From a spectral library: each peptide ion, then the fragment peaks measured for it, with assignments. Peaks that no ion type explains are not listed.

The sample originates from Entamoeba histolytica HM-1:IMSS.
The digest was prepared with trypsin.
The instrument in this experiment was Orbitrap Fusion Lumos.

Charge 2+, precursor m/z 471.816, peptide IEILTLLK
(102.055 78) immonium E
(129.102 105) y(1)-H2O
(130.086 74) y(1)-NH3
(147.113 142) y(1)
(199.181 79) int. IL-CO
(215.139 1000) a(2)
(227.176 101) int. IL
(242.186 30) y(2)-H2O
(243.134 671) b(2)
(260.197 230) y(2)
(328.223 294) a(3)
(356.218 104) b(3)
(373.281 151) y(3)
(441.308 148) int. ILTL
(457.265 95) int. EILT
(474.329 304) y(4)
(552.338 118) b(5)-H2O
(570.352 60) b(5)
(587.412 293) y(5)
(682.483 34) y(6)-H2O
(700.495 733) y(6)
(811.526 99) y(7)-H2O
(829.538 523) y(7)
Estimated confidence: 99%

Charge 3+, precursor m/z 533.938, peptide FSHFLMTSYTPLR
(175.119 752) y(1)
(193.132 186) y(3)^2
(237.123 161) int. YT-CO
(265.117 122) int. YT
(368.228 147) y(3)-NH3
(372.167 393) b(3)
(385.256 1000) y(3)
(486.303 731) y(4)
(491.240 140) a(4)
(519.235 264) b(4)
(599.274 152) b(10)-H2O^2
(632.316 340) b(5)
(649.366 591) y(5)
(736.398 546) y(6)
(763.358 154) b(6)
(837.447 227) y(7)
Estimated confidence: 99%